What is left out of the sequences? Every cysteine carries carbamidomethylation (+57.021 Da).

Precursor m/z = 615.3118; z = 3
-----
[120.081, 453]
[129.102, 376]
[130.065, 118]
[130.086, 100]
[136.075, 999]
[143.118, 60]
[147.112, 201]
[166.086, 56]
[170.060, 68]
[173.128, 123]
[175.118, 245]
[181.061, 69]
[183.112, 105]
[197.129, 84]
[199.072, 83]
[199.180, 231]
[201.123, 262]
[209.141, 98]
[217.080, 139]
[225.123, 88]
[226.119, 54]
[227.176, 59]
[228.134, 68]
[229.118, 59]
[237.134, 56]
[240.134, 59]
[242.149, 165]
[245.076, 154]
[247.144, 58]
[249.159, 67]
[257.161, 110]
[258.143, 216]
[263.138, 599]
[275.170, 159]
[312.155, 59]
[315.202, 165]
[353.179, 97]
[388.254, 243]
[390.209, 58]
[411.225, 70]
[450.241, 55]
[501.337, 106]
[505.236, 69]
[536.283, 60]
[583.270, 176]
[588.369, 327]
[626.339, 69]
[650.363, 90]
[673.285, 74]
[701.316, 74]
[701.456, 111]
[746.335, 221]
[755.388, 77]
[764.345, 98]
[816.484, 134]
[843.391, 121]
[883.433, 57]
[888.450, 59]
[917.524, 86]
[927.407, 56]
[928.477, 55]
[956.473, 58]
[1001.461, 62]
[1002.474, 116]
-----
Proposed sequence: EDIKDYYTDLSILQK
Confidence: 99%
Lower-ranked matches: -
PTMs: none | Formula: C83H130N18O29 | Monoisotopic mass: 1842.9251 Da | Precursor mass error: -6.3 ppm | Matched intensity: 45% | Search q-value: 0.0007 | Protein: Apoptotic protease-activating factor 1 (Apaf1, O88879) | Measured neutral mass: 1842.914 Da | Residues the ladder does not order: E1-D2, I3-Y6
Annotated peaks:
-----
[120.081, 453] <?>
[129.102, 376] <y1-18>
[130.065, 118] <?>
[130.086, 100] <y1-17>
[136.075, 999] <imm Y>
[143.118, 60] <?>
[147.112, 201] <y1>
[166.086, 56] <?>
[170.060, 68] <?>
[173.128, 123] <?>
[175.118, 245] <?>
[181.061, 69] <?>
[183.112, 105] <?>
[197.129, 84] <?>
[199.072, 83] <?>
[199.180, 231] <?>
[201.123, 262] <?>
[209.141, 98] <?>
[217.080, 139] <a2>
[225.123, 88] <?>
[226.119, 54] <?>
[227.176, 59] <?>
[228.134, 68] <?>
[229.118, 59] <?>
[237.134, 56] <?>
[240.134, 59] <?>
[242.149, 165] <?>
[245.076, 154] <b2>
[247.144, 58] <?>
[249.159, 67] <?>
[257.161, 110] <y2-18>
[258.143, 216] <y2-17>
[263.138, 599] <?>
[275.170, 159] <y2>
[312.155, 59] <?>
[315.202, 165] <?>
[353.179, 97] <?>
[388.254, 243] <y3>
[390.209, 58] <?>
[411.225, 70] <?>
[450.241, 55] <?>
[501.337, 106] <y4>
[505.236, 69] <?>
[536.283, 60] <?>
[583.270, 176] <b5-18>
[588.369, 327] <y5>
[626.339, 69] <?>
[650.363, 90] <?>
[673.285, 74] <?>
[701.316, 74] <?>
[701.456, 111] <y6>
[746.335, 221] <b6-18>
[755.388, 77] <?>
[764.345, 98] <b6>
[816.484, 134] <y7>
[843.391, 121] <?>
[883.433, 57] <?>
[888.450, 59] <?>
[917.524, 86] <y8>
[927.407, 56] <b7>
[928.477, 55] <?>
[956.473, 58] <?>
[1001.461, 62] <?>
[1002.474, 116] <?>
-----

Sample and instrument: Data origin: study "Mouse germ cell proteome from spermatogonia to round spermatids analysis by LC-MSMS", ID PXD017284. Sample species: Mus musculus. Recorded for this sample: material: male germ cells; fraction: fraction 2. Enzyme: trypsin. Fragmentation: HCD; instrument: Q Exactive HF.